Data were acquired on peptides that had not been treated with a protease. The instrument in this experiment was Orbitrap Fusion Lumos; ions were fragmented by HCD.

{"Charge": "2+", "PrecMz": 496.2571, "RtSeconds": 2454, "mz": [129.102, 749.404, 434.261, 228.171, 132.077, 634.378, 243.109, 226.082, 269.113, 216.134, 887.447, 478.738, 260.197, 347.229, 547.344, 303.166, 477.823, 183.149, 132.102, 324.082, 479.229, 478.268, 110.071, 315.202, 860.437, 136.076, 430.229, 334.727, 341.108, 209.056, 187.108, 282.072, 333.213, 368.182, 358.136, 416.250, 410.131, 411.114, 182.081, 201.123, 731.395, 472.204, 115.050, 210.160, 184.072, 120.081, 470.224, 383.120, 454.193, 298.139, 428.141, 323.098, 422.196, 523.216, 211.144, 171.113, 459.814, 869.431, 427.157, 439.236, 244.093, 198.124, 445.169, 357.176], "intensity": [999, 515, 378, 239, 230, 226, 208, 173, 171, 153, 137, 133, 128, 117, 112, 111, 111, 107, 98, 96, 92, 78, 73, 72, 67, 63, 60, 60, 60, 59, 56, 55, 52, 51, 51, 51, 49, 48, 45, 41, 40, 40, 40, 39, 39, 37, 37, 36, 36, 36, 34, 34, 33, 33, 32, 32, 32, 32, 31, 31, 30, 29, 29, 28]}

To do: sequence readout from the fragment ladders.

Precursor at m/z 496.2571 and 2+, hence neutral mass 990.500 Da.

y ions in order from the C-terminus, measured from water plus a proton (19.018):
y1 132.102: +113.084 = L/I
y2 260.197: +128.095 = K
y3 347.229: +87.032 = S
y4 434.261: +87.032 = S
y5 547.344: +113.083 = L/I
y6 634.378: +87.034 = S
y7 749.404: +115.026 = D
From the end of the y ladder to the whole peptide (MH+): 242.10 = a gap (could be N + Q, in either order)

With a proton (1.007) as the starting point, the b ladder from the N-terminus reads:
b2 243.109: +242.102 = a gap (could be N + Q, in either order)
b3 358.136: +115.027 = D
b4 445.169: +87.033 = S

Sequence with mass gaps: {242.102}DSLSSKL. I and L are not distinguished.

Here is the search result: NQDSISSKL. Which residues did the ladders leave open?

NQ weighs 242.102, for the gap of 242.102.
The whole peptide comes to 990.498 Da, against 990.500 measured.

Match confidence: 0.99
Annotation: y1 = 132.10; b2-NH3 = 226.08; b2 = 243.11; y2 = 260.20; int SSK = 303.17; b3-NH3 = 341.11; y3 = 347.23; b3 = 358.14; y4-H2O = 416.25; b8-NH3²⁺ = 422.20; b4-H2O = 427.16; b4-NH3 = 428.14; y8-H2O²⁺ = 430.23; y4 = 434.26; y8²⁺ = 439.24; b4 = 445.17; y5 = 547.34; y6 = 634.38; y7-H2O = 731.40; y7 = 749.40; y8-NH3 = 860.44